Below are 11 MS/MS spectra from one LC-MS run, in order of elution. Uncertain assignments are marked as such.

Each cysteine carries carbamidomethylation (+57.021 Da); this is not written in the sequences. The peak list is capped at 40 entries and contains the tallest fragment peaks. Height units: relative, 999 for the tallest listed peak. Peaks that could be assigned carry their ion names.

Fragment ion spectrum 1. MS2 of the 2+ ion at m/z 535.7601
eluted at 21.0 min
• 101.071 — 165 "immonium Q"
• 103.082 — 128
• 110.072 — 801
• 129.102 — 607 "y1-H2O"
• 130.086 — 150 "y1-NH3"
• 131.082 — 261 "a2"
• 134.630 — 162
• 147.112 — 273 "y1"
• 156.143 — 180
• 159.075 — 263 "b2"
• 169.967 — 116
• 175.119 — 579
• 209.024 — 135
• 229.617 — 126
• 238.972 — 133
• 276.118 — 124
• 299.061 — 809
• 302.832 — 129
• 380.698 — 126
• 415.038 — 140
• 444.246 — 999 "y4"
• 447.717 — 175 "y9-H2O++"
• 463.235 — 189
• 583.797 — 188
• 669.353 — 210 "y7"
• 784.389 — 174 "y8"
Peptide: SAQDGPAPAEK
Confidence: highly likely
Next best: none close
Chemical formula: C44H71N13O18
Matched intensity: 45%
Cleavages seen: 5 of 10
Order not fixed by the main ion series: S1-A2, G5-A7, P8-E10

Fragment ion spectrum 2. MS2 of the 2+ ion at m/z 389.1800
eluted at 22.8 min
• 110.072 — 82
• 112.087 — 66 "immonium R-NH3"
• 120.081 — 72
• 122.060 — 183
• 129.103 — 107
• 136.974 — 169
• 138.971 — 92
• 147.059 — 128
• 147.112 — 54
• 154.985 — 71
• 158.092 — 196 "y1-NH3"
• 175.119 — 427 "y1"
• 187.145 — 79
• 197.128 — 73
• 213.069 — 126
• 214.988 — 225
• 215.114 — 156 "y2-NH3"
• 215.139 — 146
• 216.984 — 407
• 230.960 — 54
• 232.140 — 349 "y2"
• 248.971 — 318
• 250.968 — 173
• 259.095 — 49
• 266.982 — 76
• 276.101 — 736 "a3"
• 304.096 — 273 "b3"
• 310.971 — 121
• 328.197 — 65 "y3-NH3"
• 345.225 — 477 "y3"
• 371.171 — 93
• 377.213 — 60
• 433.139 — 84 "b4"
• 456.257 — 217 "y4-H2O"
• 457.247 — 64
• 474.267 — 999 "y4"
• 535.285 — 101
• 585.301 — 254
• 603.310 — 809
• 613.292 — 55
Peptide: MDGELGR
Confidence: less likely
Next best: none close

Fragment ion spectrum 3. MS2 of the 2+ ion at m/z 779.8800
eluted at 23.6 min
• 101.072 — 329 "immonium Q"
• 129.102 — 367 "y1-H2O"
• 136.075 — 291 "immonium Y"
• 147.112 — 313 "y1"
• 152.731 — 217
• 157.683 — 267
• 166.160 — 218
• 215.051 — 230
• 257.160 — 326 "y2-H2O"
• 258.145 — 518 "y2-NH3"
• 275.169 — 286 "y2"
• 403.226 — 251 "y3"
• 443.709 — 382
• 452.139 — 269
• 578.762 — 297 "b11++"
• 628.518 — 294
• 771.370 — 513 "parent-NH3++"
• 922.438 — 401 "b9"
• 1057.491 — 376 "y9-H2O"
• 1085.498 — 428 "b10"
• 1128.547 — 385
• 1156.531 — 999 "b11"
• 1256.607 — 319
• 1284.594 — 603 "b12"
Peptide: RAAGQYSTSYAQQK
Confidence: more likely than not
Next best: none close

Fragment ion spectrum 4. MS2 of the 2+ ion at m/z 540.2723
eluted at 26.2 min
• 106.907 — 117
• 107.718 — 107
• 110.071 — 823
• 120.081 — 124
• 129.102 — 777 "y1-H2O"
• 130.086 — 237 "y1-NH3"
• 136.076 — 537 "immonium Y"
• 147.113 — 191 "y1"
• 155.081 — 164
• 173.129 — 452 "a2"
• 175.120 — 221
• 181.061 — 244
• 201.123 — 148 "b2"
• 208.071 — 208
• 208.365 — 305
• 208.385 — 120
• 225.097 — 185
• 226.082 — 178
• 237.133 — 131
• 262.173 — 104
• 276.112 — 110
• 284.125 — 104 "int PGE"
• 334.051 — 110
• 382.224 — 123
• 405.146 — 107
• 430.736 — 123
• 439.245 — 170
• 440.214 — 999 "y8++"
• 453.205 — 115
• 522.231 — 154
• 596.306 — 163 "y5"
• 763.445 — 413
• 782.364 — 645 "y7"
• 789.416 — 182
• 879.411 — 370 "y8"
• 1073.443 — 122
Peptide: LSPGESAYQK
Confidence: more likely than not
Next best: none close

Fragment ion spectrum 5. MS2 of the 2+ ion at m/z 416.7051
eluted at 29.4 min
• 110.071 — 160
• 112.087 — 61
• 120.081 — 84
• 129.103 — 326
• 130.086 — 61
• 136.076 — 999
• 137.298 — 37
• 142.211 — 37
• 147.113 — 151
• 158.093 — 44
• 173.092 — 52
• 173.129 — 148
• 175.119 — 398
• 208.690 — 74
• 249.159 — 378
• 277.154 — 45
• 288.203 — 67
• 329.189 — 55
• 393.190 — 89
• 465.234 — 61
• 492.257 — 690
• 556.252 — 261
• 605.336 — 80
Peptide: unassigned

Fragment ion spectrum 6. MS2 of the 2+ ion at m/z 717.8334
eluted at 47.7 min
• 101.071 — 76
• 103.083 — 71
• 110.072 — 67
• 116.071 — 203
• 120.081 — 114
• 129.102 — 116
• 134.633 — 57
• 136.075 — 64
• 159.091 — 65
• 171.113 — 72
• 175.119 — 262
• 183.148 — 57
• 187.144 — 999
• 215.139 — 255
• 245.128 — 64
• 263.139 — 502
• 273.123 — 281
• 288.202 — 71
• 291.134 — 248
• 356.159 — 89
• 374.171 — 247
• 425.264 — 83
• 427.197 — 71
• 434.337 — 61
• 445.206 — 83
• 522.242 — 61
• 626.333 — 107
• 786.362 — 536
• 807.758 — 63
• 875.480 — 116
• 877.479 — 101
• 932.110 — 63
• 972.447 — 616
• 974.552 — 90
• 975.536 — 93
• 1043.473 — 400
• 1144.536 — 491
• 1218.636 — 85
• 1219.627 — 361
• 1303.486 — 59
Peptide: no confident match

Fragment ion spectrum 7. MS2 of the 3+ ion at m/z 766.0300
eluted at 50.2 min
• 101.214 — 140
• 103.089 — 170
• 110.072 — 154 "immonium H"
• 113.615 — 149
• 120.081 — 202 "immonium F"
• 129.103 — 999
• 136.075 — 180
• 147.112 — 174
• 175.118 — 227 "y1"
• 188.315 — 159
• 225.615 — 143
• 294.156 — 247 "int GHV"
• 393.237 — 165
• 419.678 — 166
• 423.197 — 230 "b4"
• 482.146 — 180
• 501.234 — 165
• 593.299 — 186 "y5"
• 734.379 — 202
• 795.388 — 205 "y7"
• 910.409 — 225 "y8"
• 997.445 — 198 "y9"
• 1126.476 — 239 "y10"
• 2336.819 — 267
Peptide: VEGHVFPEFKESDAMFAAER
Confidence: highly likely
Next best: none close
Chemical formula: C103H150N26O32S
Matched intensity: 39%
Cleavages seen: 7 of 19
Order not fixed by the main ion series: V1-H4, V5-K10, A14-M15, F16-E19

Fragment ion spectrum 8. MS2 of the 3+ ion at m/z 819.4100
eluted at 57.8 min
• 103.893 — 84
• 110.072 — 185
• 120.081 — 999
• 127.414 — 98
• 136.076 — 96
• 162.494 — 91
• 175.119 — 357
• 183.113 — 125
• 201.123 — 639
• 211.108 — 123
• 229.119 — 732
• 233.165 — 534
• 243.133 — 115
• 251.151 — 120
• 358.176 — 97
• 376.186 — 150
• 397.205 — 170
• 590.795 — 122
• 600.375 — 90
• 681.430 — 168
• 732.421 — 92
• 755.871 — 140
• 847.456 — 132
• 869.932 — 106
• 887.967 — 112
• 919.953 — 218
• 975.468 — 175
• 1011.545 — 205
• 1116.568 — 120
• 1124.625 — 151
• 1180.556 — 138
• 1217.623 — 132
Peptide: unknown

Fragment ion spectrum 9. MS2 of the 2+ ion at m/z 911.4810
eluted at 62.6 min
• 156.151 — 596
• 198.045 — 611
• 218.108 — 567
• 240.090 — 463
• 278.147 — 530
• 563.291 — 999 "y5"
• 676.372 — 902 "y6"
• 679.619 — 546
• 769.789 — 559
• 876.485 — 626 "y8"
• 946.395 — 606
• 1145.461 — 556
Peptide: SLFENQNITVIPSGFR
Confidence: about even
Next best: none close

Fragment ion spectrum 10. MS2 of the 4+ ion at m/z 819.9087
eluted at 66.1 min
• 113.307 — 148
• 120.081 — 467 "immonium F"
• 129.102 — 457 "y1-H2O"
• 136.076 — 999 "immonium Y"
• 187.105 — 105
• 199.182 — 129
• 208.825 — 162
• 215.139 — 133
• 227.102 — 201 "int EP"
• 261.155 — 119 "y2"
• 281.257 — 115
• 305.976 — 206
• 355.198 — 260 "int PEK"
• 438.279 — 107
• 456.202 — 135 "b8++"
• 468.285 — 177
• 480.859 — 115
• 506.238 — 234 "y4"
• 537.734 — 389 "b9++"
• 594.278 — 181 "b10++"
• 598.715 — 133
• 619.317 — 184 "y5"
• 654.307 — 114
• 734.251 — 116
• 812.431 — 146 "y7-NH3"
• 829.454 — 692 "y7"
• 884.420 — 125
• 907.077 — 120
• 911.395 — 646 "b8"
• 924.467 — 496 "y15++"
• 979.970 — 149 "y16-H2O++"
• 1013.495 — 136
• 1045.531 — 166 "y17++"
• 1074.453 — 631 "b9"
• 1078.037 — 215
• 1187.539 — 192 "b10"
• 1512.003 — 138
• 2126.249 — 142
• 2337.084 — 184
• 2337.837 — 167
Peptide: TGWHATEQYLIEPEKIQEM[+15.9949]FPLLNMNK
Confidence: highly likely
Next best: none close
Chemical formula: C148H226N36O44S2
Matched intensity: 69%
Cleavages seen: 8 of 26
Order not fixed by the main ion series: T1-Q8, I11-E12, P13-F20, P21-L22, N24-M25, N26-K27

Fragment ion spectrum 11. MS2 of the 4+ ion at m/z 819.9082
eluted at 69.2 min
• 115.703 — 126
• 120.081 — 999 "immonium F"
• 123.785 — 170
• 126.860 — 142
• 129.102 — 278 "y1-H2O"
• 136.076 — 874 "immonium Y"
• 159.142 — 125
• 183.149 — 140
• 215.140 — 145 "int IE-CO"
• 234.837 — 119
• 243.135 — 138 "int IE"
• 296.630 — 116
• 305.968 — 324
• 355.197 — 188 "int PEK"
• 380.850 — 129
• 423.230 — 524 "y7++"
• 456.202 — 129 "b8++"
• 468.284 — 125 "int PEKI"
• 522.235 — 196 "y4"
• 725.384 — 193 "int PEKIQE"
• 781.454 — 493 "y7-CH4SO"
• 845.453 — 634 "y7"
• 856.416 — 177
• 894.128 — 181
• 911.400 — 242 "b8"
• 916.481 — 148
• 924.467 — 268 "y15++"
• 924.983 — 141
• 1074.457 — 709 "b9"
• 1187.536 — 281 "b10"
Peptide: TGWHATEQYLIEPEKIQEMFPLLNM[+15.9949]NK
Confidence: about even
Next best: none close

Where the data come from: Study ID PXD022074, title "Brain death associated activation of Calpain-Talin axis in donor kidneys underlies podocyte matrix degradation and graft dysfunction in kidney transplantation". Material from Homo sapiens was analysed. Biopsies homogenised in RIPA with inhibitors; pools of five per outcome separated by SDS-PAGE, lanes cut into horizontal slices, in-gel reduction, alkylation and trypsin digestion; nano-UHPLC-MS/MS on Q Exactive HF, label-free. Conditions of this sample: run type: fraction series; material: kidney cortex biopsy, pooled; fraction: gel slice 08. Protease for the digest: trypsin. Spectra were acquired on Q Exactive HF.